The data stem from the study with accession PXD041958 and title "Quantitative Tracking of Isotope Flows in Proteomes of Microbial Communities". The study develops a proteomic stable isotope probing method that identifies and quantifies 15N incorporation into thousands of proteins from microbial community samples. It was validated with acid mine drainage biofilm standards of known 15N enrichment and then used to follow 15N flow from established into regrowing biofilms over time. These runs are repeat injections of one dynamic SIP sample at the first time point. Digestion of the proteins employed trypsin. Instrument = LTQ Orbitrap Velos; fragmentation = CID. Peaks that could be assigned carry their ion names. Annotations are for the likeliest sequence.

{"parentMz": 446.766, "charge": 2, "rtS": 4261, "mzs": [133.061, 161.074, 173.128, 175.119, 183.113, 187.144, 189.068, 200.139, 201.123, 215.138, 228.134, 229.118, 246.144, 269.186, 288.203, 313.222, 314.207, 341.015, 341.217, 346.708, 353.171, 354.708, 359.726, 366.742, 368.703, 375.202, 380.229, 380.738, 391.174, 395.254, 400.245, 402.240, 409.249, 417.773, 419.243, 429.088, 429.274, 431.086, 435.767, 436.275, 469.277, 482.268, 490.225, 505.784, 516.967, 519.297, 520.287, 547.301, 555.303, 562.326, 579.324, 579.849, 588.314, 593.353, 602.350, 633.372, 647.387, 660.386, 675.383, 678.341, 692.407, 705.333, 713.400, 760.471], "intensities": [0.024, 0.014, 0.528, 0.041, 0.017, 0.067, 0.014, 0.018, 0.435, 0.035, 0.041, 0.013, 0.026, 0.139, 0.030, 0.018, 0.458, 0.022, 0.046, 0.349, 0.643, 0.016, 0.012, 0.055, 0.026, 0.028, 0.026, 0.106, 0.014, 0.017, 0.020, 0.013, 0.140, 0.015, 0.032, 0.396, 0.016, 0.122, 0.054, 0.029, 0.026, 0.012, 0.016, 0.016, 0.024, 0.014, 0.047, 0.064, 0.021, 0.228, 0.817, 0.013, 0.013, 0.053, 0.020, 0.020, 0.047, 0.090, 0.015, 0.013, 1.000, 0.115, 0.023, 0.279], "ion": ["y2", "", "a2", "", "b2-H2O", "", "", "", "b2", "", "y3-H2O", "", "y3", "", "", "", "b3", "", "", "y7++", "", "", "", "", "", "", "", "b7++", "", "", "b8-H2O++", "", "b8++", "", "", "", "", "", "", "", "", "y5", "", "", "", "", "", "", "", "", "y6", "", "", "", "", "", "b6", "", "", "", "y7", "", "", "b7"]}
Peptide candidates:
#1 SLLPHVIGG, 99%
Elemental formula: C41H69N11O11
Calculated mass: 891.5178 Da
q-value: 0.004
Measured neutral mass: 891.517 Da
Order taken from the database: S1-L2, H5-V6